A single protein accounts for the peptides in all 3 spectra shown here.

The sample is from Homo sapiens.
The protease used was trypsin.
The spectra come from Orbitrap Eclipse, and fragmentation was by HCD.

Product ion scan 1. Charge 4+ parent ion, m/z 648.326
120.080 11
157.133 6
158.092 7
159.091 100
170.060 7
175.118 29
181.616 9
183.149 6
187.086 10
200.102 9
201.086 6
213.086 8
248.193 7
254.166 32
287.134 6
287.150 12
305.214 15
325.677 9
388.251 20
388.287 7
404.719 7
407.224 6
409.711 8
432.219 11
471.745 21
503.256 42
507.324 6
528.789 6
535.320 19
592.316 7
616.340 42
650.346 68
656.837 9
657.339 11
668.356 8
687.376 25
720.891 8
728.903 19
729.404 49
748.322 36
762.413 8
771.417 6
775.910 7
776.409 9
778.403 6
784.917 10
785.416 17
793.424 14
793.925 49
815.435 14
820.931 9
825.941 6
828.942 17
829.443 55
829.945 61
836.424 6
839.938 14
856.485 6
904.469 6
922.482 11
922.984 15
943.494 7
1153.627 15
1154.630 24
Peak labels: y1+ +R = 175.12, y3+ +QE = 432.22, y4+ +A = 503.26, y5+ +L = 616.34, y6+ +A = 687.38, y7+ +Q = 815.44, y8+ +Q = 943.49, y9++ +I = 528.79, y10+ +P = 1153.63, y12++ +FR = 728.90, y13++ +E = 793.42, y14++ +A = 828.94, b3+ +(+304.21)-T(+79.97)FD = 748.32, y1-NH3+ = 158.09, y2-NH3+ = 287.13, y13-NH3++ = 784.92, b2-H3PO4+ = 535.32, b3-H3PO4+ = 650.35, b4-H3PO4+ = 836.42, QA internal = 200.10, AE internal = 201.09, imm. F = 120.08, imm. W = 159.09, tag ion = 305.21, y13-NH3++ isotope = 785.42
ID: (+304.21)-T(+79.97)FDWAEFRPIQQALAQER, probability 99%

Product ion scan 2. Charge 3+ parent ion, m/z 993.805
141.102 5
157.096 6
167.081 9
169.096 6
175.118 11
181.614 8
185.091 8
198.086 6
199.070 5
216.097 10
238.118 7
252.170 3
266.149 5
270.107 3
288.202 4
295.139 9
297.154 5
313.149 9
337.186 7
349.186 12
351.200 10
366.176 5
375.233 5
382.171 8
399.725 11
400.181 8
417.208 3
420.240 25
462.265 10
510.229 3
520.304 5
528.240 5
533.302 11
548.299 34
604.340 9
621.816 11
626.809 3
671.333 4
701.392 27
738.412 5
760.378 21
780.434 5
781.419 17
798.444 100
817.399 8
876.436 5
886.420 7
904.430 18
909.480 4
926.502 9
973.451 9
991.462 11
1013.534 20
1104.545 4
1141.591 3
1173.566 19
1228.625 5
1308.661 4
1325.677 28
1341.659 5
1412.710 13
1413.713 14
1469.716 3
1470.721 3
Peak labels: y1+ +R = 175.12, y2+ +L = 288.20, y3+ +S = 375.23, y4+ +S = 462.27, y5+ +A = 533.30, y6+ +A = 604.34, y7+ +P = 701.39, y7++ = 351.20, y8+ +P = 798.44, y8++ = 399.73, y9+ +Q = 926.50, y10+ +S = 1013.53, y11+ +Q = 1141.59, y12+ +S = 1228.63, y13+ +P = 1325.68, y14+ +S = 1412.71, b1+ +(+304.21)-D = 420.24, b2+ +Q = 548.30, b4+ +PD = 760.38, b5+ +G = 817.40, b6+ +S = 904.43, b7+ +S = 991.46, b8+ +L = 1104.55, y8-H2O+ = 780.43, y8-NH3+ = 781.42, y9-NH3+ = 909.48, y13-NH3+ = 1308.66, b6-H2O+ = 886.42, b7-H2O+ = 973.45, b9-H3PO4+ = 1173.57, b11-H3PO4+ = 1341.66, b12-H3PO4+ = 1469.72, a2+ = 520.30, a6+ = 876.44, PA-CO internal = 141.10, SP-CO internal = 157.10, SP-H2O internal = 167.08, PA internal = 169.10, SP internal = 185.09, QS-H2O internal = 198.09, QS internal = 216.10, PPA internal = 266.15, PDG internal = 270.11, QSP-H2O internal = 295.14, PAQ internal = 297.15, QSP internal = 313.15, PPAA internal = 337.19, QSPS internal = 400.18, PSQSQ internal = 528.24, y14+ isotope = 1413.71, b12-H3PO4+ isotope = 1470.72
ID: (+304.21)-DQPDGSSLS(+79.97)PAQSPSQSQPPAASSLR, probability 99%

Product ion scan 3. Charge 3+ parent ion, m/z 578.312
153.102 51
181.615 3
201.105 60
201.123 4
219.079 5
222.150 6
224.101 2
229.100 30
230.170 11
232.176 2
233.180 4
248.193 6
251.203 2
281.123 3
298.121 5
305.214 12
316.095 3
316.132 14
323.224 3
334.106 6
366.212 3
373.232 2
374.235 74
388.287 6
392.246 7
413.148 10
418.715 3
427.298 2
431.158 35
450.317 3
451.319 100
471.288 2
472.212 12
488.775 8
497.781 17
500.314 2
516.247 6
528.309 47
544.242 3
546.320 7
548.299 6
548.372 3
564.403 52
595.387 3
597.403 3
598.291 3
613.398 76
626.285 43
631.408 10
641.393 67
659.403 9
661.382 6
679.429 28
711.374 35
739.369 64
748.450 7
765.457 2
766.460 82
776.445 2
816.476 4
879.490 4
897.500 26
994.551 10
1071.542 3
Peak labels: y1+ +K(+304.21) = 451.32, y2+ +L = 564.40, y3+ +D = 679.43, y4+ +S = 766.46, y5+ +M = 897.50, y6+ +P = 994.55, y6++ = 497.78, b1+ +(+304.21)-S(+79.97) = 472.21, b3+ +PG = 626.29, b4+ +L = 739.37, y4-H2O+ = 748.45, y5-H2O+ = 879.49, y6-H2O++ = 488.78, b2-H3PO4+ = 471.29, b3-H3PO4+ = 528.31, b4-H3PO4+ = 641.39, b8-H3PO4+ = 1071.54, a3+ = 598.29, a4+ = 711.37, PM-CO internal = 201.11, MS internal = 219.08, PM internal = 229.10, PMS-H2O internal = 298.12, MSD-H2O internal = 316.10, PMS internal = 316.13, MSD internal = 334.11, PMSD internal = 431.16, PMSDL internal = 544.24, tag ion = 305.21
ID: (+304.21)-S(+79.97)PGLPMSDLK(+304.21), probability 99%

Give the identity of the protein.
Myosin phosphatase Rho-interacting protein (MPRIP, Q6WCQ1).

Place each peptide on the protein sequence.
DQPDGSSLSPAQSPSQSQPPAASSLR (212-237), TFDWAEFRPIQQALAQER (542-559), SPGLPMSDLK (619-628).

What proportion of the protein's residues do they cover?
54 of 1025 residues (5%).